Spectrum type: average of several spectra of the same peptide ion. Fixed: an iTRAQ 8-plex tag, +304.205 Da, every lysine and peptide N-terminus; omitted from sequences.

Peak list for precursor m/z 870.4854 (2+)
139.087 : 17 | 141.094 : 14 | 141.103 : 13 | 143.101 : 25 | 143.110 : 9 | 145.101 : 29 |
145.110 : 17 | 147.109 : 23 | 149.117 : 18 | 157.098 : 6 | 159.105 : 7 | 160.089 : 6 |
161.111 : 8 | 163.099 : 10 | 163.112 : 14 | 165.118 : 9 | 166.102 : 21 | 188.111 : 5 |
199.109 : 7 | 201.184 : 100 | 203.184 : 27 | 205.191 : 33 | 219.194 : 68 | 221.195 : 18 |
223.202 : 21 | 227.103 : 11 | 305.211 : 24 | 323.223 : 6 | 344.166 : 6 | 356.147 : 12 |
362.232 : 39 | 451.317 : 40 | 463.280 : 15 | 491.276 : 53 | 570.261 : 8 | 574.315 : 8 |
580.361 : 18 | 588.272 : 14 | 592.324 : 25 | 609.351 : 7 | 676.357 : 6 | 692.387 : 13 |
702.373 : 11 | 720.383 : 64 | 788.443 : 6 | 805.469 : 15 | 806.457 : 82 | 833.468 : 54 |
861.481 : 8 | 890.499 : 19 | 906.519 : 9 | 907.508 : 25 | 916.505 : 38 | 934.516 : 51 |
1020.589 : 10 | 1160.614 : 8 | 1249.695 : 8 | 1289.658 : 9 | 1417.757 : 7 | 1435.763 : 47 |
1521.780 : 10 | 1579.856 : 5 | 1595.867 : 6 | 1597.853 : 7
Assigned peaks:
451.317	y1+
580.361	y2+
806.457	y4+
907.508	y5+
1020.589	y6+
1249.695	y8+
362.232	b1+
491.276	b2+
592.324	b3+
720.383	b4+
833.468	b5+
934.516	b6+
1160.614	b8+
1289.658	b9+
788.443	y4-H2O+
574.315	b3-H2O+
702.373	b4-H2O+
916.505	b6-H2O+
463.280	a2+
692.387	a4+
805.469	a5+
906.519	a6+
861.481	precursor-H2O++
199.109	internal TP
227.103	internal PE
356.147	internal PEE
305.211	intact tag
Sequence: GETQLTPEEK
Match probability: 0.99
PTMs: only the fixed ones; Monoisotopic mass: 1738.9563 Da; From protein: DNA-directed RNA polymerase subunit beta (rpoB, P0A8V2); Order not fixed by the main ion series: P7-E8

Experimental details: The sample under study is from Escherichia coli. Fragmentation by HCD.